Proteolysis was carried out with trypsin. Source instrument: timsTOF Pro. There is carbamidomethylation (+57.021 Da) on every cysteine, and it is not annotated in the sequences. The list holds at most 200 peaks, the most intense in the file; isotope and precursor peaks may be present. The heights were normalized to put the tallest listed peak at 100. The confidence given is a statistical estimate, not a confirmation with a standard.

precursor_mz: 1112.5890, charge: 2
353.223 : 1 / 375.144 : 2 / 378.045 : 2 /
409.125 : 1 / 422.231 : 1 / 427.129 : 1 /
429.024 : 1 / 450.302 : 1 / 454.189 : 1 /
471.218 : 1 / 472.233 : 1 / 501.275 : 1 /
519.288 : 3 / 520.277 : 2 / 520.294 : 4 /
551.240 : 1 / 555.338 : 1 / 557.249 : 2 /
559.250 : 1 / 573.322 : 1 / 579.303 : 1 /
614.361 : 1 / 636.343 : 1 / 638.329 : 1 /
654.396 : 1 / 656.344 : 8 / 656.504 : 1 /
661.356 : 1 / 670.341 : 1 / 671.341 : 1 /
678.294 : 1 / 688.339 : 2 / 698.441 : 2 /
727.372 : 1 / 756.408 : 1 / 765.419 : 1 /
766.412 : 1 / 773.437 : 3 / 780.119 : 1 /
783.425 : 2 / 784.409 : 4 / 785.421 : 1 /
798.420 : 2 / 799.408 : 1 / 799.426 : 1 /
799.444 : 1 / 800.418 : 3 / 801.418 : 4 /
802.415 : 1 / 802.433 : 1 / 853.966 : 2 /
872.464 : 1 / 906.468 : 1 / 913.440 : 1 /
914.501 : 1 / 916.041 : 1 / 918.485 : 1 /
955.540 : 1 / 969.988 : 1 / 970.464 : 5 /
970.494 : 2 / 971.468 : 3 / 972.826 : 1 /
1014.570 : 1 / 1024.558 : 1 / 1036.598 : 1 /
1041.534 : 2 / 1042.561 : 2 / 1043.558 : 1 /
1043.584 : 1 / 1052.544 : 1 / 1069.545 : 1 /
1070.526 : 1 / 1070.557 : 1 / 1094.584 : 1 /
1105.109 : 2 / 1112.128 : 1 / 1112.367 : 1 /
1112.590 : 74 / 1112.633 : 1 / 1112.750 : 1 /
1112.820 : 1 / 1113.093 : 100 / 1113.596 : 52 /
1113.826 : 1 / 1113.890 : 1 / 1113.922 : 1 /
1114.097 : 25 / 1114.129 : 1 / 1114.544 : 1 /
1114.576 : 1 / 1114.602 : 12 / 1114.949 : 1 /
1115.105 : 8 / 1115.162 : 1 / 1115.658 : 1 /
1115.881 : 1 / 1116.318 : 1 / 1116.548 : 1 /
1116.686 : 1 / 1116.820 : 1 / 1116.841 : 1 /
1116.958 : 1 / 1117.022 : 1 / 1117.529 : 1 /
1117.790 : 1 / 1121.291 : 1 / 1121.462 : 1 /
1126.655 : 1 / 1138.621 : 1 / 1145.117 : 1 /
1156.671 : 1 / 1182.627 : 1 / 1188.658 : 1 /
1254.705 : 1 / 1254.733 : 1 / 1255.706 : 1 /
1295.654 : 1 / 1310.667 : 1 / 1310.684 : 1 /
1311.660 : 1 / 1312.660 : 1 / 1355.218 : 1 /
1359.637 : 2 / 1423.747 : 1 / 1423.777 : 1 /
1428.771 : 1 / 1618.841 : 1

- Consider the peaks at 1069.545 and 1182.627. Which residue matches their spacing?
  The separation is 113.082, consistent with leucine or isoleucine (L/I) at residue mass 113.084.

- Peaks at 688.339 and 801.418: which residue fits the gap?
  The difference is 113.079, which corresponds to leucine or isoleucine (L/I), residue mass 113.084.

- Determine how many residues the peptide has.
  Residues: 21.

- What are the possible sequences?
  1. LSTSEGLILQLVGDAAHPQFK [near certain]

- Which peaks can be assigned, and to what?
  1112.590 -> parent^2; 656.344 -> y_5; 970.464 -> y_9; 801.418 -> b_8; 519.288 -> y_4; 971.468 -> y_9 isotope; 773.437 -> a_8; 783.425 -> b_8-H2O; 688.339 -> b_7; 1042.561 -> b_10; 853.966 -> y_16^2; 557.249 -> b_6-H2O; 798.420 -> y_7; 1254.733 -> b_12; 914.501 -> b_9; 422.231 -> y_3; 913.440 -> y_8; 501.275 -> y_4-H2O; 727.372 -> y_6; 802.415 -> b_8 isotope; 1024.558 -> b_10-H2O; 670.341 -> b_7-H2O; 1182.627 -> y_11; 1423.777 -> y_13; 1138.621 -> b_11-NH3; 1014.570 -> a_10; 918.485 -> y_17^2; 799.426 -> y_7 isotope; 1043.558 -> b_10 isotope; 1070.557 -> y_10 isotope; 1310.684 -> y_12; 1069.545 -> y_10

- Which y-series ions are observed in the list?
  y3, y4, y5, y6, y7, y8, y9, y10, y11, y12, y13, y16 and y17.

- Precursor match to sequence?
  We calculate m/z 1112.6022, so the error is -11.9 ppm.